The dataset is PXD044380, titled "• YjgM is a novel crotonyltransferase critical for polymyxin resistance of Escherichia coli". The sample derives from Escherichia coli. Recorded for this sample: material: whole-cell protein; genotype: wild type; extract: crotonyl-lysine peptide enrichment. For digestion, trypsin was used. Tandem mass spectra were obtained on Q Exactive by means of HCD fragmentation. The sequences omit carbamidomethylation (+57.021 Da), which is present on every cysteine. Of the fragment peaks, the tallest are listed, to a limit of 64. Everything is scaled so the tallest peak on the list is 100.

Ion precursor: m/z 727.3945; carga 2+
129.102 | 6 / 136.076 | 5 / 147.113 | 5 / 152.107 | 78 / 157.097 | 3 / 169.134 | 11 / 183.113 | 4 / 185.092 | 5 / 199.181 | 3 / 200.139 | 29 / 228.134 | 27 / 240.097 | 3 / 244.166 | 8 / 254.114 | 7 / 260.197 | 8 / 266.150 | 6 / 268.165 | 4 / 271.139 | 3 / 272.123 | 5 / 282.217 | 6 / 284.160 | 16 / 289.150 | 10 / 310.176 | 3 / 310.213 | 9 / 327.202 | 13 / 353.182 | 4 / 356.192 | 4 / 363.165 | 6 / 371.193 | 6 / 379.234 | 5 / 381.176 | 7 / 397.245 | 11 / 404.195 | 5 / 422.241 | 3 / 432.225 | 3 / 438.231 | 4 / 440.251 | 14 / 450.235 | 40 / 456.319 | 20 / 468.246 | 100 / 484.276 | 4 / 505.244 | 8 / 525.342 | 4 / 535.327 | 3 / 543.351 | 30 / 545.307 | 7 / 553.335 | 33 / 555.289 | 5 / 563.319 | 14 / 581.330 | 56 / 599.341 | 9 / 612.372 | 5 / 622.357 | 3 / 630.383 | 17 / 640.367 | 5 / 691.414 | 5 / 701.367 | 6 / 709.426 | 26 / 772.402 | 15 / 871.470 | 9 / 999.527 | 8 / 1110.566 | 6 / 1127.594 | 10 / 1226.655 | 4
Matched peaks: y1 = 147.113 | y2 = 244.166 | y3 = 404.195 | y4 = 505.244 | y5 = 701.367 | y6 = 772.402 | y7 = 871.470 | y8 = 999.527 | y9 = 1127.594 | y10 = 1226.655 | b2 = 228.134 | b3 = 327.202 | y1-H2O = 129.102 | y9-NH3 = 1110.566 | y9-H2O^2 = 555.289 | b3-NH3 = 310.176 | b4-NH3 = 438.231 | a2 = 200.139 | VQQ internal = 356.192
First choice: NLVQQVAK(cr)TCPK 99%
Modified residues: crotonylation on K8
Chemical formula: C63H108N18O19S
Bond coverage: 10 of 11
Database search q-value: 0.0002
From protein: Malate dehydrogenase (mdh, P61891)
Position in protein: 100-111
Stretches of unproven order: N1-L2